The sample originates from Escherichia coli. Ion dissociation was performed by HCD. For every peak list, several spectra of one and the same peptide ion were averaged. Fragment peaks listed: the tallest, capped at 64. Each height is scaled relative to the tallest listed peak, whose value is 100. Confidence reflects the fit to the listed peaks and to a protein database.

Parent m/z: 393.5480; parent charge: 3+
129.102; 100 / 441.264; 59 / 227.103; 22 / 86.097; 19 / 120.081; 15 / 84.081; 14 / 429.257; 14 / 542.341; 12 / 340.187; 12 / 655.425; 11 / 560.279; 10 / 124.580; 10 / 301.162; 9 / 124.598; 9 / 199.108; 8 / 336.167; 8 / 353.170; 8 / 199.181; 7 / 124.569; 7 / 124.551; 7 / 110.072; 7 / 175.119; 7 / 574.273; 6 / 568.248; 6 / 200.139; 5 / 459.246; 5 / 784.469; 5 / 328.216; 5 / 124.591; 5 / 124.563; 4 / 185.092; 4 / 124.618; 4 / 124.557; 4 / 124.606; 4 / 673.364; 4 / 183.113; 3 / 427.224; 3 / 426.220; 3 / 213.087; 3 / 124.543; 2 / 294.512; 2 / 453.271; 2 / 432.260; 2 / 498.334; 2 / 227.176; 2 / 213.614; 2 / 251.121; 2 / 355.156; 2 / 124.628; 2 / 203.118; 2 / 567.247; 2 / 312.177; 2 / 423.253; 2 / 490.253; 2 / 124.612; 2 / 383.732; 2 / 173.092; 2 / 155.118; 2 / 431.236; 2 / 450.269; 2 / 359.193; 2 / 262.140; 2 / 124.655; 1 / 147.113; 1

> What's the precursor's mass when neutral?
1177.622 Da, i.e. (m/z − 1.00728) × 3.

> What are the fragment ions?
* 84.08 = Imm-K-NH3
* 86.10 = Imm-L/I
* 175.12 = y1
* 183.11 = b2-NH3
* 200.14 = b2
* 301.16 = y3-H3PO4
* 328.22 = y6-H3PO4++
* 340.19 = internal PEI
* 429.26 = y4-H3PO4
* 441.26 = y8-H3PO4++
* 453.27 = internal PEII
* 490.25 = y8++
* 542.34 = y5-H3PO4
* 655.43 = y6-H3PO4
* 784.47 = y7-H3PO4

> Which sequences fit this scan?
- AKPEIIKGS(ph)R | 99%

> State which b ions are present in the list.
b2.

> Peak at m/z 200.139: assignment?
Assignment for m/z 200.139: b2, i.e. the first 2 residues (AK), charge 1+.